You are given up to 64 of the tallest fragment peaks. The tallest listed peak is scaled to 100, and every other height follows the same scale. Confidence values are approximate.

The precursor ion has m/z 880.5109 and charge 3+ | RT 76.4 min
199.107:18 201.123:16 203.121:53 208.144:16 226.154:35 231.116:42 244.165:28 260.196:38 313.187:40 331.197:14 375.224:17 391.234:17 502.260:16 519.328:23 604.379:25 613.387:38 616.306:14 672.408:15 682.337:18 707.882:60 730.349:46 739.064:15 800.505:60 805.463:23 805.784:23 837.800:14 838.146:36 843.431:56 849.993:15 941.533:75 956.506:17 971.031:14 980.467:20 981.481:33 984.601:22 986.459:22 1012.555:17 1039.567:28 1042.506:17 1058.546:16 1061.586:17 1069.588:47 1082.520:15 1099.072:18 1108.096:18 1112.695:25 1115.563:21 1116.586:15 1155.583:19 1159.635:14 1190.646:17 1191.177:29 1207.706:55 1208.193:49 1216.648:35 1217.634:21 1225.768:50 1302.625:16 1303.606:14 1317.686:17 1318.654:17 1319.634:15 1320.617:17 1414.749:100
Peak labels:
ion	m/z
int PT	199.107
b2-H2O	208.144
b2	226.154
y2	260.196
int PSK	313.187
y3	375.224
int PPPV	391.234
b5	519.328
b12-H2O^2	604.379
b12^2	613.387
int PEQLVD	682.337
y13^2	707.882
b8	800.505
b16-H2O^2	805.463
b17^2	849.993
y8	941.533
b10	984.601
y9	1012.555
y10	1069.588
b11	1112.695
b23^2	1190.646
y23^2	1207.706
y11	1216.648
b12	1225.768
y12	1317.686
y13	1414.749
Matches:
* KPPPVPALPSKLPTFGAPEQLVDLK (99%)
Mods: none; Cleavages seen: 13 of 24; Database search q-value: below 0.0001; Protein: E3 ubiquitin/ISG15 ligase TRIM25 (TRIM25, Q14258); Taxon: Homo sapiens; Measured neutral mass: 2638.511 Da; Residues whose order the peaks leave open: K1-P2, P3-V5, P6-L8, P9-S10, P18-V22, L24-K25

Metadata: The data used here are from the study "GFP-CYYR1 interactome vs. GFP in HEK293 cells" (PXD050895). Organism of origin: Homo sapiens. Sample conditions: strain: HEK293; material: cell lysate; extract: GFP-Trap affinity pull-down. Protease used: trypsin. Acquisition details: instrument Q Exactive HF-X, fragmentation HCD.